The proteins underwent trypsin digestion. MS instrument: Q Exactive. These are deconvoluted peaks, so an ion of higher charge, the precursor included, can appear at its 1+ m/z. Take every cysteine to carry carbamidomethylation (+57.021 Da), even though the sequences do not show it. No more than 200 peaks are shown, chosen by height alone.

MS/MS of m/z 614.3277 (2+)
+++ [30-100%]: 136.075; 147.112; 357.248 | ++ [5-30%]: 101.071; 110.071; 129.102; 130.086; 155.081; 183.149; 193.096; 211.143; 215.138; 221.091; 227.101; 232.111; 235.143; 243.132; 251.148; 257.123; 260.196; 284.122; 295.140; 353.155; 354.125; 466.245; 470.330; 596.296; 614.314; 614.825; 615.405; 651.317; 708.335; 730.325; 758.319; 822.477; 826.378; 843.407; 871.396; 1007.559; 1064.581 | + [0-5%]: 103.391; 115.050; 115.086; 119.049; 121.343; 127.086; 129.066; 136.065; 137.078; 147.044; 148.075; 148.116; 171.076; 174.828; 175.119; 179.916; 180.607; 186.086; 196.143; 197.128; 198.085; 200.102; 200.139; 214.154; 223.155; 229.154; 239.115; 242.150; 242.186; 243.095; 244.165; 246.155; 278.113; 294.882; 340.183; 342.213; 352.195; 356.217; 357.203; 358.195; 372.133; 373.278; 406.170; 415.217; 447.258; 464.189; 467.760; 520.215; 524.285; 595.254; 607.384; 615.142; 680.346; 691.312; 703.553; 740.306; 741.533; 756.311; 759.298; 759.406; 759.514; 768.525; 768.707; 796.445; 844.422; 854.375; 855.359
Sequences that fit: {"YGGQNTHIPLK": "confident"}
Modifications: none
Formula: C55H86N16O16
Calculated monoisotopic mass: 1226.6408 Da
Intensity explained: 63%
Bond coverage: 10 of 10
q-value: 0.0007
Residues whose order the peaks leave open: none
Identified fragments: 101.07 (immonium Q); 110.07 (immonium H); 115.05 (GG internal); 129.10 (y(1)-H2O); 130.09 (y(1)-NH3); 136.08 (immonium Y); 137.08 (immonium Y isotope); 147.11 (y(1)); 148.12 (y(1) isotope); 183.15 (IP-CO internal); 186.09 (GQ internal); 193.10 (a(2)); 211.14 (IP internal); 221.09 (b(2)); 223.16 (HI-CO internal); 239.12 (TH internal); 242.19 (y(2)-H2O); 251.15 (HI internal); 260.20 (y(2)); 278.11 (b(3)); 352.20 (THI internal); 353.16 (NTH internal); 357.25 (y(3)); 406.17 (b(4)); 470.33 (y(4)); 520.22 (b(5)); 524.29 (y(10)-NH3++); 607.38 (y(5)); 730.33 (a(7)); 740.31 (b(7)-H2O); 758.32 (b(7)); 822.48 (y(7)); 843.41 (a(8)); 854.38 (b(8)-NH3); 871.40 (b(8)); 1007.56 (y(9)); 1064.58 (y(10))